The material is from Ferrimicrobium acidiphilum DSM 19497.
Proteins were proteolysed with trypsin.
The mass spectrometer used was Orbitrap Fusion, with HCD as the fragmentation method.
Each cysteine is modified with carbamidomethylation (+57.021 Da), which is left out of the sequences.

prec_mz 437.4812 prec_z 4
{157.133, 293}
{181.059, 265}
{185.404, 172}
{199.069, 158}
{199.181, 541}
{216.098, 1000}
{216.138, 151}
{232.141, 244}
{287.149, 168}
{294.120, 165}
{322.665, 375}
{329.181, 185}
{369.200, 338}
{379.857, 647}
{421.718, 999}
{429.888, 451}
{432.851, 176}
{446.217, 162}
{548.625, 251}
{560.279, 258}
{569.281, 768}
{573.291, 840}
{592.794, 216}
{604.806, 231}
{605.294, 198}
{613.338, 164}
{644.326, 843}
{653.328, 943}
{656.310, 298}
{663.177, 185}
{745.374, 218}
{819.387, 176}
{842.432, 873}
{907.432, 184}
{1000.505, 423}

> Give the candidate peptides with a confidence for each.
#1 SQLLPAHGTPTAGFHGR, probability 0.99

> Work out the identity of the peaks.
232.141 y2; 369.200 y3; 573.291 y5; 287.149 y5^2; 644.326 y6; 322.665 y6^2; 745.374 y7; 842.432 y8; 421.718 y8^2; 1000.505 y10; 569.281 y11^2; 379.857 y11^3; 604.806 y12^2; 653.328 y13^2; 216.098 b2; 329.181 b3; 560.279 y11-18^2; 199.069 b2-17

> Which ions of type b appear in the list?
b2 and b3.

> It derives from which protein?
Hydroxyacylglutathione hydrolase (gloB2, A0A0D8FVA7), residues 243 to 259.